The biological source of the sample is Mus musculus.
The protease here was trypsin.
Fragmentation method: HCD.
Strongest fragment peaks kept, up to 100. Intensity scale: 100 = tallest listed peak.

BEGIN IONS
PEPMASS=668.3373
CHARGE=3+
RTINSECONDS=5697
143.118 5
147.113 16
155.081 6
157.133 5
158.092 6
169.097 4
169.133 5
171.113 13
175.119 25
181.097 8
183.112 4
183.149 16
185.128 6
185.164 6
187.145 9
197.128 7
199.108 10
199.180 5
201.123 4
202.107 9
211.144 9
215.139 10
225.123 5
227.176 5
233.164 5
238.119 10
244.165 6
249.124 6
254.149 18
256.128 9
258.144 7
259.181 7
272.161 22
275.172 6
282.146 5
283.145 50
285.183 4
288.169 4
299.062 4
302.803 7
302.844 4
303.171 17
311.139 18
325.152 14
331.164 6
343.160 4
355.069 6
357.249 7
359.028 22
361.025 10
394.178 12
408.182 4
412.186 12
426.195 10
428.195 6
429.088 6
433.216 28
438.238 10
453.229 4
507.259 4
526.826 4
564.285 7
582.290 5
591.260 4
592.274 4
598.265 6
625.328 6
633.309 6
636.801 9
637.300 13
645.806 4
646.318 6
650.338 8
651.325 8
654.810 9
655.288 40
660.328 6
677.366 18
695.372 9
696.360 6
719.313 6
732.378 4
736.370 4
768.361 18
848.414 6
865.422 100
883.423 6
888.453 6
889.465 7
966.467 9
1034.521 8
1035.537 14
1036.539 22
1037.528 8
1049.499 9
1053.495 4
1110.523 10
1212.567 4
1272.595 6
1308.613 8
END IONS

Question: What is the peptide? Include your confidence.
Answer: YFTLGLPTGSTPLGC(cam)YQK - 99%

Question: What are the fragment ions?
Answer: y1 147.113, y2 275.172, y3 438.238, y4 598.265, y5 655.288, y6 768.361, y7 865.422, y7(2+) 433.216, y8 966.467, y9 1053.495, y10 1110.523, y12 1308.613, y12(2+) 654.810, b2 311.139, b3 412.186, b5 582.290, b6 695.372, b10 1037.528, y2-NH3 258.144, y12-H2O(2+) 645.806, b3-H2O 394.178, b4-H2O 507.259, b5-H2O 564.285, b6-H2O 677.366, a2 283.145, int(LG-CO) 143.118, int(LG) 171.113, int(PT-H2O) 181.097, int(LP-CO) 183.149, int(TL-CO) 187.145, int(TL-H2O) 197.128, int(PT) 199.108, int(LP) 211.144, int(TL) 215.139, int(PTG-H2O) 238.119, int(FT) 249.124, int(TLG-H2O) 254.149, int(PTG) 256.128, int(TLG) 272.161, int(PTGS) 343.160, int(PLGC(cam)) 428.195, int(PLGC(cam)Y) 591.260, int(PLGC(cam)YQ) 719.313

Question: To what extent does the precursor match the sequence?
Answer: We calculate m/z 668.3363, so the error is +1.5 ppm.

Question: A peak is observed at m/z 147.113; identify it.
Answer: m/z 147.113 = y1; the last residue (K), charge 1+.

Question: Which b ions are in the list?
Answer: b2, b3, b5, b6 and b10.

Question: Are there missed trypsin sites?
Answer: None present.